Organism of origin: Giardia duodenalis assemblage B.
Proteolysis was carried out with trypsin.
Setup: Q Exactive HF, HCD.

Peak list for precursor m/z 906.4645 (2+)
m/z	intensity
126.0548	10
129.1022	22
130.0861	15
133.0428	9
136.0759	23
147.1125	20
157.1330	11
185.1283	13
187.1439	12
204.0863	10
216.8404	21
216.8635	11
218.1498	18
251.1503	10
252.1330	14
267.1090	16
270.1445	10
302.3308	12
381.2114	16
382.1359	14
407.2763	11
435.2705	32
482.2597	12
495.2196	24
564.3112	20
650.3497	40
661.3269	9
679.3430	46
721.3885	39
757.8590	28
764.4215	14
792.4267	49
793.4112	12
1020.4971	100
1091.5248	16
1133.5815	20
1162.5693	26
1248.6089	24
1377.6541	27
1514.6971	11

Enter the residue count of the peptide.
A total of 17 residues.

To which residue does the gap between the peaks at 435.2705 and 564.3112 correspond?
Spacing 129.0407 -> glutamate (E), residue mass 129.0426.

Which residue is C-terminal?
K, that is, lysine.

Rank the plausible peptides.
ALIHEDLPSDAPATYAK
Posterior probability: 99%
Other possibilities: none close

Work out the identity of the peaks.
m/z 129.1022: y1-H2O
m/z 130.0861: y1-NH3
m/z 136.0759: Imm-Y
m/z 147.1125: y1
m/z 157.1330: a2
m/z 185.1283: b2
m/z 218.1498: y2
m/z 251.1503: int(IH)
m/z 252.1330: int(PAT-H2O)
m/z 267.1090: int(HE)
m/z 270.1445: int(PAT)
m/z 381.2114: y3
m/z 382.1359: int(HED)
m/z 407.2763: a4
m/z 435.2705: b4
m/z 482.2597: y4
m/z 495.2196: int(IHED)
m/z 564.3112: b5
m/z 650.3497: y6
m/z 661.3269: b6-H2O
m/z 679.3430: b6
m/z 721.3885: y7
m/z 757.8590: y14^2+
m/z 792.4267: b7
m/z 1020.4971: y10
m/z 1091.5248: b10
m/z 1133.5815: y11
m/z 1162.5693: b11
m/z 1248.6089: y12
m/z 1377.6541: y13
m/z 1514.6971: y14

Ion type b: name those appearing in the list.
b2, b4, b5, b6, b7, b10 and b11.

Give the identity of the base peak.
Ion y10 is the peak at m/z 1020.4971: the last 10 residues (PSDAPATYAK), charge 1+.

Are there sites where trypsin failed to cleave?
No.